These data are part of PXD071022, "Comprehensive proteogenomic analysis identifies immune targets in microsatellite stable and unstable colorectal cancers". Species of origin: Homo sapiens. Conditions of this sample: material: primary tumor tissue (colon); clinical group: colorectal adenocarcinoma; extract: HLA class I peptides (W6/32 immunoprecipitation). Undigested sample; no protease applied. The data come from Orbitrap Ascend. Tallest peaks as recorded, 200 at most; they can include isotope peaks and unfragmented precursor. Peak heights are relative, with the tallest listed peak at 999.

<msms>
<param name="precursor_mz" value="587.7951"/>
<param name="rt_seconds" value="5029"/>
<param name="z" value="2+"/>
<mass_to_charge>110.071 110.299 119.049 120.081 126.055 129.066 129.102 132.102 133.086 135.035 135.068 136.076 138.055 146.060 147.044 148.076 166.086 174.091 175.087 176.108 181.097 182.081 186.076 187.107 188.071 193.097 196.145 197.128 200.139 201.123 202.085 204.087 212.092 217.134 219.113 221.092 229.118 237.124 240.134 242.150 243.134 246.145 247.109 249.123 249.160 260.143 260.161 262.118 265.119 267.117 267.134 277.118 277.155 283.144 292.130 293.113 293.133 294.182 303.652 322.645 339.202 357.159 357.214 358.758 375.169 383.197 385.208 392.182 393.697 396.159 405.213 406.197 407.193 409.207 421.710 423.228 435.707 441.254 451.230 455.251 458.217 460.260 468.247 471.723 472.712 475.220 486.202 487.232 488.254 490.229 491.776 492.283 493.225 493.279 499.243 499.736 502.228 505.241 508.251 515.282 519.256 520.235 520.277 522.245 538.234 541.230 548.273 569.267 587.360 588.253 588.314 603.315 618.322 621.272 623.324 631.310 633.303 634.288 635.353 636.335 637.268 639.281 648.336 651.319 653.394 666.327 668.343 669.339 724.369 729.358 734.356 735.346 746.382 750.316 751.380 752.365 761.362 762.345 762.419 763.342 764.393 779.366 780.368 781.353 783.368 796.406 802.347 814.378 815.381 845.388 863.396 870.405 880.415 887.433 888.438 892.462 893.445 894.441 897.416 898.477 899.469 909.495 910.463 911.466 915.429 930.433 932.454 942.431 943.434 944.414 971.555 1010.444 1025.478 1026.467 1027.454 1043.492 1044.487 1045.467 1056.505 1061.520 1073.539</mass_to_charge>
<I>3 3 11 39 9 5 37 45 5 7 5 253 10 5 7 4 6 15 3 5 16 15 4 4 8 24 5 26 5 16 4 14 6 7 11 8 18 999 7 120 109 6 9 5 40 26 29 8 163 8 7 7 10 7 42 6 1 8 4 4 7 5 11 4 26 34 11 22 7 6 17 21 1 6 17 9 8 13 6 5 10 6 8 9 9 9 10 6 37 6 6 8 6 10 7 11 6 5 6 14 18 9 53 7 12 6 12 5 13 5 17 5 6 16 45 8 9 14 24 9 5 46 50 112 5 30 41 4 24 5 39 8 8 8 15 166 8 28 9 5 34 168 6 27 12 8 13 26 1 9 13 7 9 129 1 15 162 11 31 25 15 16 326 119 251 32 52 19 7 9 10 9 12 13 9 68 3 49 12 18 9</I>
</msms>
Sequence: TYMKDLYQL (confidence 99%)
Mods: none
Elemental formula: C54H83N11O16S
Monoisotopic mass: 1173.5740 Da
Precursor mass error: +1.4 ppm
Explained intensity: 66%
Bond coverage: 7 of 8
Protein match: Rho GTPase-activating protein 18 (ARHGAP18, Q8N392)
Protein's organism: Homo sapiens
Neutral mass: 1173.576 Da
What each peak is:
- 132.102: y1
- 136.076: imm. Y
- 201.123: internal DL-CO
- 229.118: internal DL
- 237.124: a2
- 242.150: y2-H2O
- 243.134: y2-NH3
- 247.109: b2-H2O
- 249.160: internal LY-CO
- 260.143: internal MK
- 260.161: y2
- 265.119: b2
- 277.155: internal LY
- 292.130: internal YQ
- 293.133: internal YQ isotope
- 357.214: internal KDL
- 375.169: internal MKD
- 392.182: internal DLY
- 396.159: b3
- 405.213: y3-H2O
- 406.197: y3-NH3
- 423.228: y3
- 458.217: b7²⁺
- 488.254: internal MKDL
- 520.277: internal KDLY
- 522.245: b8²⁺
- 538.234: internal YMKD
- 621.272: b5-H2O
- 639.281: b5
- 724.369: a6
- 734.356: b6-H2O
- 735.346: b6-NH3
- 752.365: b6
- 887.433: a7
- 888.438: a7 isotope
- 892.462: y7-H2O
- 893.445: y7-NH3
- 894.441: y7-NH3 isotope
- 897.416: b7-H2O
- 910.463: y7
- 911.466: y7 isotope
- 915.429: b7
- 1025.478: b8-H2O
- 1026.467: b8-NH3
- 1043.492: b8
- 1044.487: b8 isotope
- 1056.505: y8-NH3
- 1073.539: y8